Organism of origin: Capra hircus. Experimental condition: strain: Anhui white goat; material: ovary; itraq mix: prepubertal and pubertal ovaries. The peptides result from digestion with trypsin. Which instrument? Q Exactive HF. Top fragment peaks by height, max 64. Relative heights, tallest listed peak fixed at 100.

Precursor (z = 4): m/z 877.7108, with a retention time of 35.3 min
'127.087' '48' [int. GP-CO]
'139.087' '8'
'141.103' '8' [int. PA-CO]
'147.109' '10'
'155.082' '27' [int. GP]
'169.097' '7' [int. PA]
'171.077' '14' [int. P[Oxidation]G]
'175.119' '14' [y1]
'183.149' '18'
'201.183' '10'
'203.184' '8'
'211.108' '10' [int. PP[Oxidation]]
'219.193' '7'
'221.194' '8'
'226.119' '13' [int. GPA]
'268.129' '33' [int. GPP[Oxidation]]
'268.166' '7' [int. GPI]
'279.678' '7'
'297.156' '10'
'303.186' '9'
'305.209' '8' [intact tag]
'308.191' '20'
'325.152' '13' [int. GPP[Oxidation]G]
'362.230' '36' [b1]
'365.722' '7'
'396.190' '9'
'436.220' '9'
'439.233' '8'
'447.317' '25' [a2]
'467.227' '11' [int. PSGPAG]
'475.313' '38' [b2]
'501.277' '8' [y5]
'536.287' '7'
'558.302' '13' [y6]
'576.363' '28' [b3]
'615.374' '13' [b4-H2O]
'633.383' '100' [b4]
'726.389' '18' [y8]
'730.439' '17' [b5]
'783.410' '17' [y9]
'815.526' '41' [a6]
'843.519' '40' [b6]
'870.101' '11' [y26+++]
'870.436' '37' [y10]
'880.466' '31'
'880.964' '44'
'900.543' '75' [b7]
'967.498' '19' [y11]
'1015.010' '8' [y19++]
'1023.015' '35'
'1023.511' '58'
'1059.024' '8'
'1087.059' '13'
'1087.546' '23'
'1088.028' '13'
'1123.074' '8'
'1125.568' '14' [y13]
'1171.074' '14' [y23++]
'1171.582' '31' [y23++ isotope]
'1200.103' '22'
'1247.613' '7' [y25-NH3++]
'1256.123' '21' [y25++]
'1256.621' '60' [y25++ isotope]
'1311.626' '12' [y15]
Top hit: [iTRAQ8plex]-GLTGPIGPP[Oxidation]GP[Oxidation]AGAP[Oxidation]GDK[iTRAQ8plex]GETGPSGPAGPTGAR (prob. 0.45); or [iTRAQ8plex]-GLTGPIGP[Oxidation]P[Oxidation]GPAGAP[Oxidation]GDK[iTRAQ8plex]GETGPSGPAGPTGAR (prob. 0.15)
The site of the modification is ambiguous.